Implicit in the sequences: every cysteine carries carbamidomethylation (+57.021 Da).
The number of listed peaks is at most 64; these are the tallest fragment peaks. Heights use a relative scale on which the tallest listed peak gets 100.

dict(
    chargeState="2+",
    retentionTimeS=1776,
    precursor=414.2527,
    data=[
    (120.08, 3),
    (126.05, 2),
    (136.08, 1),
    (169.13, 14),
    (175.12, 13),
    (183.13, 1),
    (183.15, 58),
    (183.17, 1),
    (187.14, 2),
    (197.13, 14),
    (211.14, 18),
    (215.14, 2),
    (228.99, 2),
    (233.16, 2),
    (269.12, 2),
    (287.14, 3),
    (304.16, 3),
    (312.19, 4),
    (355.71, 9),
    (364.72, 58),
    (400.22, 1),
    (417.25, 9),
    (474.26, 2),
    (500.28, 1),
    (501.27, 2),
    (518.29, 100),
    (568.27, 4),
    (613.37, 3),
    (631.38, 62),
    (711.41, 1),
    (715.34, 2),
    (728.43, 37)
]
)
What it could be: {"VPITIER": "99%"}
Modified residues: none
Molecular formula: C37H66N10O11
Monoisotopic mass: 826.4913 Da
Mass error: -0.5 ppm
Intensity explained: 95%
Backbone bonds with an ion: 6 of 6
Observed mass: 826.491 Da
Residues whose order the peaks leave open: none
Ions assigned:
mz,ion
518.29,y4
631.38,y5
183.15,internal PI-CO
364.72,y6++
728.43,y6
211.14,internal PI
169.13,a2
197.13,b2
175.12,y1
355.71,y6-H2O++
417.25,y3
312.19,internal PIT
613.37,y5-H2O
304.16,y2
287.14,y2-NH3
215.14,internal IT
187.14,internal IT-CO
501.27,y4-NH3
500.28,y4-H2O
400.22,y3-NH3
711.41,y6-NH3

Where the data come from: Sample details: organism: Metallosphaera javensis and Candidatus Micrarchaeota ARM-1; material: whole cells; treatment: co-culture with symbiont ARM-1. Digested with trypsin. Precursors were fragmented using HCD; instrument: Orbitrap Exploris 480.